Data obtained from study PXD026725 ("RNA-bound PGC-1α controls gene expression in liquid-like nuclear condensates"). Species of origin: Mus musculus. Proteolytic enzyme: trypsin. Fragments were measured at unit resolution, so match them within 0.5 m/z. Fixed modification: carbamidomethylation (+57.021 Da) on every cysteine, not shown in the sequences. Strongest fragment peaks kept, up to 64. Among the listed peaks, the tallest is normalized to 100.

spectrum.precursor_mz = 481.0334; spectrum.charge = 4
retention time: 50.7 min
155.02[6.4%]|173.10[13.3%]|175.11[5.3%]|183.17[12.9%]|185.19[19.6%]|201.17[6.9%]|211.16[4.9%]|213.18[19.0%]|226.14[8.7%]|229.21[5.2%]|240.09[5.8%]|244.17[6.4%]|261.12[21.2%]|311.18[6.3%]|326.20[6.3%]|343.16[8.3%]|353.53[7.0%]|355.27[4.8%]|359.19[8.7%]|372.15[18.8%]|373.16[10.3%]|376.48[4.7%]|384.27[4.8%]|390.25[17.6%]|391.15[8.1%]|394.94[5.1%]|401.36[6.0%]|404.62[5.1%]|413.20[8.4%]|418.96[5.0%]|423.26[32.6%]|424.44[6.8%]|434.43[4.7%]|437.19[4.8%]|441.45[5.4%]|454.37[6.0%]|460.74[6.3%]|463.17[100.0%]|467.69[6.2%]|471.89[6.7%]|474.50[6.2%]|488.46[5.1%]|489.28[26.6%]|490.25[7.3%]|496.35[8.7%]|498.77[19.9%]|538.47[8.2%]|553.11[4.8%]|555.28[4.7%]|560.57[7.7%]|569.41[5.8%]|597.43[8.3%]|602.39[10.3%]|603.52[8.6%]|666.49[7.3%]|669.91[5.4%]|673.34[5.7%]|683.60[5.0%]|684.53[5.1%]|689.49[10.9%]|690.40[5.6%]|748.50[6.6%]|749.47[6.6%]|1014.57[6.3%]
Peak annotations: 261.12 y_2+ +NK, 390.25 y_3+ +E, 489.28 y_4+ +V, 602.39 y_5+ +L, 689.49 y_6+ +S, 1014.57 y_9+ +PDL, 226.14 b_3+ +AGP, 538.47 b_6+ +IKA, 666.49 b_7+ +Q, 454.37 b_9++ +KL, 244.17 y_2-NH3+, 372.15 y_3-H2O+, 498.77 y_9-H2O++, 490.25 y_4+ isotope, 690.40 y_6+ isotope
Candidate: AGPIKAQKLPDLSLVENK
Probability correct: 99%
Alternatives: none close
Elemental formula: C86H149N23O26
Monoisotopic mass: 1920.1044 Da
Mass error: +0.0 ppm
Explained intensity: 28%
Cleavages seen: 9 of 17
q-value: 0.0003
Source protein: Protein PRRC2C (Prrc2c, Q3TLH4)
Protein positions: 2045-2062
Measured neutral mass: 1920.104 Da
Stretches of unproven order: A1-P3, I4-A6, K8-L9, P10-L12, N17-K18